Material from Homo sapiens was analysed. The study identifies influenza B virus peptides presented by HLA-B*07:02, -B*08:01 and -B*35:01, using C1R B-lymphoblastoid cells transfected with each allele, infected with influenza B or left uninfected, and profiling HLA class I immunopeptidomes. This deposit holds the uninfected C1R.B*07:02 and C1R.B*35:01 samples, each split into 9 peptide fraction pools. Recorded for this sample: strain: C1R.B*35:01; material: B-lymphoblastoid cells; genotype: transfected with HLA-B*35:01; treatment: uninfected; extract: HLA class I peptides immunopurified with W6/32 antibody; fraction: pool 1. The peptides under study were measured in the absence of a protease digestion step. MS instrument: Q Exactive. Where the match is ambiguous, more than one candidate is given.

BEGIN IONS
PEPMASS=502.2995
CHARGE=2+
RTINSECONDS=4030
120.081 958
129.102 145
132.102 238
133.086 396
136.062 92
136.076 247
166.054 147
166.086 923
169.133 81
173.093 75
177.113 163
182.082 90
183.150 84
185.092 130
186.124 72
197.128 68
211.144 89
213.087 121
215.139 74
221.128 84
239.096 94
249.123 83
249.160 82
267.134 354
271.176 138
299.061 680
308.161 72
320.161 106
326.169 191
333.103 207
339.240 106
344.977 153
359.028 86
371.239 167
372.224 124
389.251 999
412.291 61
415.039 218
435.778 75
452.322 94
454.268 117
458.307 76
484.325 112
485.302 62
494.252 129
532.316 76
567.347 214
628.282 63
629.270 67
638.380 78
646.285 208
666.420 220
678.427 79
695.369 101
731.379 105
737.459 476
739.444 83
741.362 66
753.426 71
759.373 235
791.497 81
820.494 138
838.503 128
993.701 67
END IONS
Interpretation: DPLKLVATF
Reliability: 0.99
Calculated mass: 1002.5750 Da
Mass error: +9.4 ppm
Bond coverage: 7 of 8
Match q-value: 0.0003
Precursor neutral mass: 1002.584 Da
Labelled peaks: 166.09 y(1); 267.13 y(2); 678.43 y(6); 791.50 y(7); 213.09 b(2); 326.17 b(3); 454.27 b(4); 567.35 b(5); 666.42 b(6); 737.46 b(7); 838.50 b(8); 249.12 y(2)-H2O; 320.16 y(3)-H2O; 532.32 y(5)-H2O; 435.78 y(8)-H2O^2; 308.16 b(3)-H2O; 820.49 b(8)-H2O; 185.09 a(2); 339.24 internal-PLK; 412.29 internal-KLVA; 452.32 internal-PLKL; 120.08 immonium F